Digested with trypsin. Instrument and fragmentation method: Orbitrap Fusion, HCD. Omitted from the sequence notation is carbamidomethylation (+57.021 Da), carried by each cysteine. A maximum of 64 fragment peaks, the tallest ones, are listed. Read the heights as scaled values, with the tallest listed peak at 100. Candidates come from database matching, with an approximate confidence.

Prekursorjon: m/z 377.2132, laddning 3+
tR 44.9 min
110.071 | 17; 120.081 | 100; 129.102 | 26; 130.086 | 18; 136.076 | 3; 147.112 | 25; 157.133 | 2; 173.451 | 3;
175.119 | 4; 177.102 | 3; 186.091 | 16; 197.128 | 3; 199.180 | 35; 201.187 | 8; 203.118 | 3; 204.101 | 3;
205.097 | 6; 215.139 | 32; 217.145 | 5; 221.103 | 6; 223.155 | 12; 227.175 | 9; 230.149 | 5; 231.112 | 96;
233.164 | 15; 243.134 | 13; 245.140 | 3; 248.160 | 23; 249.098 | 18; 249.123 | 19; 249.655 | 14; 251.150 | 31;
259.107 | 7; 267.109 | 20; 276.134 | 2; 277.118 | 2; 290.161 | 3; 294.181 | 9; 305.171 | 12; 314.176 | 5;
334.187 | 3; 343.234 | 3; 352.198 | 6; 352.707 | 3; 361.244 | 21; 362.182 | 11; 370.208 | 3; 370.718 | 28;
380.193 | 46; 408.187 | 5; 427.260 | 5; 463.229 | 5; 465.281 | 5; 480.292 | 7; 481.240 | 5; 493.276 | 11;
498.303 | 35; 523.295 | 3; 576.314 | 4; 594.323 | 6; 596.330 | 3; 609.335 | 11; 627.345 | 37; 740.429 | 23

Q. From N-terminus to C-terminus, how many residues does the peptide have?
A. A total of 9 residues.

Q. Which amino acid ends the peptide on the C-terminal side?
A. Lysine, symbol K.

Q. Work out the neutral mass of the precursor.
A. Computed: 1128.618 Da. Method: (m/z − 1.00728) × 3.

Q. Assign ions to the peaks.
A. 110.071 is imm. H | 120.081 is imm. F | 129.102 is y1-H2O | 130.086 is y1-NH3 | 147.112 is y1 | 197.128 is int LT-H2O | 199.180 is int IL-CO | 215.139 is int LT | 223.155 is int HL-CO | 227.175 is int IL | 230.149 is y2-H2O | 243.134 is int LE | 248.160 is y2 | 249.098 is int EH-H2O | 249.123 is a2 | 249.655 is y4 2+ | 251.150 is int HL | 259.107 is b2-H2O | 267.109 is int EH | 277.118 is b2 | 305.171 is y5-H2O 2+ | 314.176 is y5 2+ | 334.187 is int HLT-H2O | 343.234 is y3-H2O | 352.198 is int HLT | 361.244 is y3 | 362.182 is int LEH-H2O | 370.718 is y6 2+ | 380.193 is int LEH | 427.260 is y7 2+ | 480.292 is y4-H2O | 481.240 is int EHLT | 493.276 is int ILEH | 498.303 is y4 | 609.335 is y5-H2O | 627.345 is y5 | 740.429 is y6

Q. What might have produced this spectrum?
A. EFILEHLTK
Assignment confidence: 0.99
Also possible: nothing close

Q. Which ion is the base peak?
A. The signal at m/z 120.081 is annotated imm. F: the immonium ion of phenylalanine.

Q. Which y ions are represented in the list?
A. y1, y2, y3, y4, y5, y6 and y7.

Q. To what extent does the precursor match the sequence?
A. The error is -0.1 ppm relative to the theoretical m/z of 377.2132.